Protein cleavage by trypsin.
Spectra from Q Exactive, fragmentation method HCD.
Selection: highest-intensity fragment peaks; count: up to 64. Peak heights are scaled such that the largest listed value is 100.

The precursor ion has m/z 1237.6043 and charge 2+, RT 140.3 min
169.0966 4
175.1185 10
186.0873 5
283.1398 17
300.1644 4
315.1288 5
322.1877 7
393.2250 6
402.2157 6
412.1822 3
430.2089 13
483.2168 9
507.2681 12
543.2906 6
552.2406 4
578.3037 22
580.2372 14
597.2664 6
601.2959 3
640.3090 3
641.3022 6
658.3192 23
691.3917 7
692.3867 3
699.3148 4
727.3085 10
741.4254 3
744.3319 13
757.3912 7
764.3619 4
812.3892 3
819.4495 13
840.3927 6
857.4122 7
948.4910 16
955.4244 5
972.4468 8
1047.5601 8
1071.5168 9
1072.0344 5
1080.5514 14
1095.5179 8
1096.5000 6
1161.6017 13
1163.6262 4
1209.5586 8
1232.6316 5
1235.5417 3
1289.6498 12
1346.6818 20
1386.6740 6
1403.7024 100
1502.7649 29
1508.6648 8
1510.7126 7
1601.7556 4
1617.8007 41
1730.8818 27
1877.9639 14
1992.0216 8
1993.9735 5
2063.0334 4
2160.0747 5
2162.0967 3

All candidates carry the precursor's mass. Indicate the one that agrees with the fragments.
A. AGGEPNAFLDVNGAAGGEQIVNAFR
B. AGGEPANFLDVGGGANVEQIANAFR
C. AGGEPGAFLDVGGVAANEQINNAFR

Pick B, AGGEPANFLDVGGGANVEQIANAFR. Number of matched b and y ions: 23 for A, 31 for B and 13 for C.

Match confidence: 0.99
Peak annotations: 169.10 = int PA | 175.12 = y1 | 186.09 = b3 | 283.14 = int PAN | 315.13 = b4 | 322.19 = y2 | 393.23 = y3 | 412.18 = b5 | 430.21 = int PANF | 483.22 = b6 | 507.27 = y4 | 543.29 = int PANFL | 578.30 = y5 | 580.24 = b7-NH3 | 597.27 = b7 | 658.32 = int PANFLD | 691.39 = y6 | 727.31 = b8-NH3 | 744.33 = b8 | 819.45 = y7 | 840.39 = b9-NH3 | 857.41 = b9 | 948.49 = y8 | 955.42 = b10-NH3 | 972.45 = b10 | 1047.56 = y9 | 1071.52 = b11 | 1072.03 = y21-NH3^2+ | 1080.55 = y21^2+ | 1161.60 = y10 | 1232.63 = y11 | 1289.65 = y12 | 1346.68 = y13 | 1386.67 = y14-NH3 | 1403.70 = y14 | 1502.76 = y15 | 1617.80 = y16 | 1730.88 = y17 | 1877.96 = y18 | 1992.02 = y19 | 2063.03 = y20 | 2160.07 = y21